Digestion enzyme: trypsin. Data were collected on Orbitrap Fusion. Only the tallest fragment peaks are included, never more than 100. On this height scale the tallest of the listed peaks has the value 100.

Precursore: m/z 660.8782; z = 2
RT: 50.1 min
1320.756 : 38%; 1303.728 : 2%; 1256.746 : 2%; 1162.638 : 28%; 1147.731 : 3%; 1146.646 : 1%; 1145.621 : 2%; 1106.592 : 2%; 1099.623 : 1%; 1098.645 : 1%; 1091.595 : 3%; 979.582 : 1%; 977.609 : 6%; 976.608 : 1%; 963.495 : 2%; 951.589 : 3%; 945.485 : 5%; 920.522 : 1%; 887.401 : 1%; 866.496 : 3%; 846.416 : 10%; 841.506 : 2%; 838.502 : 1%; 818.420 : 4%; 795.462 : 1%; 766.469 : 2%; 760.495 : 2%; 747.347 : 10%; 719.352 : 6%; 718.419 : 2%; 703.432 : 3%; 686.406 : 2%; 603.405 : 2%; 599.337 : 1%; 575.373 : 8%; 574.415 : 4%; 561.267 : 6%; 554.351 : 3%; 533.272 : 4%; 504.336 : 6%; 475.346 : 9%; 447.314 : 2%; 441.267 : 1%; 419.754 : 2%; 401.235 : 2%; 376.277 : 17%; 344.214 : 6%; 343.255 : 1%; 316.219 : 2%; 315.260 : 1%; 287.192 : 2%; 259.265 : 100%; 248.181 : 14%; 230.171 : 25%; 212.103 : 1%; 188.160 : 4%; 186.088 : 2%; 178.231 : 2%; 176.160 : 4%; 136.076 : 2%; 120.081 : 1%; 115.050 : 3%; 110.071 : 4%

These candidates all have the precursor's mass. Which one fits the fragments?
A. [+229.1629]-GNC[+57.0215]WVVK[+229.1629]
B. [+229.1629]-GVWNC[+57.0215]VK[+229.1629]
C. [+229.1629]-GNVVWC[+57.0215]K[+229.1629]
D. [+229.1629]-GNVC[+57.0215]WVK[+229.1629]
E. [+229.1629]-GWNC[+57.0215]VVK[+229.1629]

A, sequence [+229.1629]-GNC[+57.0215]WVVK[+229.1629]. How many b and y ions does each candidate match? 11 for A, 5 for B, 5 for C, 7 for D and 7 for E.

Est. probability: 0.99
Fragment assignments: 376.277 = y1 +K[+229.1629]; 475.346 = y2 +V; 574.415 = y3 +V; 760.495 = y4 +W; 920.522 = y5 +C[+57.0215]; 287.192 = b1 +[+229.1629]-G; 401.235 = b2 +N; 561.267 = b3 +C[+57.0215]; 747.347 = b4 +W; 846.416 = b5 +V; 945.485 = b6 +V; 533.272 = a3; 719.352 = a4; 818.420 = a5; 1320.756 = parent; 230.171 = intact tag